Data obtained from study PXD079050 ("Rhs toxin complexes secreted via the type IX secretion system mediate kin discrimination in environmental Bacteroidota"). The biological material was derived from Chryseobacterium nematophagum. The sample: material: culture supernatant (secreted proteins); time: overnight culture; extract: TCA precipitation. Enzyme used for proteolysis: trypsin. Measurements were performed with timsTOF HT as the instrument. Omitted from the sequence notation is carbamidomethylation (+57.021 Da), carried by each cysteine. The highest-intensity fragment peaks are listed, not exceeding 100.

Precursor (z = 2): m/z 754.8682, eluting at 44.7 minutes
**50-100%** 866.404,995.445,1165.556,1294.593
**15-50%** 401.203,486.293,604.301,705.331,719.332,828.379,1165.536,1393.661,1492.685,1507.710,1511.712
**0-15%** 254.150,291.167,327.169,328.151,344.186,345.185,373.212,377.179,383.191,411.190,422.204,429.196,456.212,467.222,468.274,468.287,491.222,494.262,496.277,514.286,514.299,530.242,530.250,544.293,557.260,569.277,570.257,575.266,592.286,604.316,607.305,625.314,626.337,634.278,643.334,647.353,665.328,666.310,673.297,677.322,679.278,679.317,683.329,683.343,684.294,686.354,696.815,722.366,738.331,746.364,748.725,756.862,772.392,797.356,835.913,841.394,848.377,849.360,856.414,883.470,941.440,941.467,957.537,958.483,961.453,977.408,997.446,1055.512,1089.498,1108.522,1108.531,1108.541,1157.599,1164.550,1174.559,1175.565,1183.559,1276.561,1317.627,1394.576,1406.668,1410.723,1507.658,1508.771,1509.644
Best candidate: TLEGIEFDLNSDR
Confidence in the match: 99%
Formula: C64H101N17O25 | Backbone bonds with an ion: 9 of 12 | Precursor neutral mass: 1507.722 Da
Annotated peaks: 344.186 = b3+, 373.212 = a4+, 377.179 = y3+, 383.191 = b4-H2O+, 401.203 = b4+, 429.196 = int EGIE, 486.293 = a5+, 491.222 = y4+, 496.277 = b5-H2O+, 514.286 = b5+, 604.301 = y5+, 625.314 = b6-H2O+, 643.334 = b6+, 719.332 = y6+, 746.364 = parent-NH3++, 772.392 = b7-H2O+, 866.404 = y7+, 995.445 = y8+, 1108.531 = y9+, 1165.556 = y10+, 1294.593 = y11+
Likely also present: TPEQNLMQFMGSK/2 at m/z 755.86, with 291.167 = y3+, 328.151 = b3+, 456.212 = b4+, 569.277 = y5+, 570.257 = b5+, 683.343 = b6+, 828.379 = y7+, 941.467 = y8+, 1183.559 = y10+